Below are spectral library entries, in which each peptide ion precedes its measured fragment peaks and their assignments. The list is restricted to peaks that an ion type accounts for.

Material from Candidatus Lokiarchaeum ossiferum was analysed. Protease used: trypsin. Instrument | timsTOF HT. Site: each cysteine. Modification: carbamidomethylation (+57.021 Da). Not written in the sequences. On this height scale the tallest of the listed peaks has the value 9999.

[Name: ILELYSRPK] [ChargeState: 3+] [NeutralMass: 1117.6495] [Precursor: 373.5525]
Ion m/z  height  Annotation
316.678  901  y5-H2O++
356.216  518  b3
382.224  612  y6++
383.237  583  y3-NH3
407.207  1985  internal YSR
437.741  1042  y7-H2O++
470.274  565  y4-NH3
478.273  589  b8-NH3++
487.297  8940  y4
503.297  1372  y8++
632.378  695  b5
633.334  571  y5-NH3
650.362  9452  y5
746.422  683  y6-NH3
763.445  9999  y6
874.489  259  y7-H2O
875.472  477  y7-NH3
892.490  3669  y7
Probability: 0.90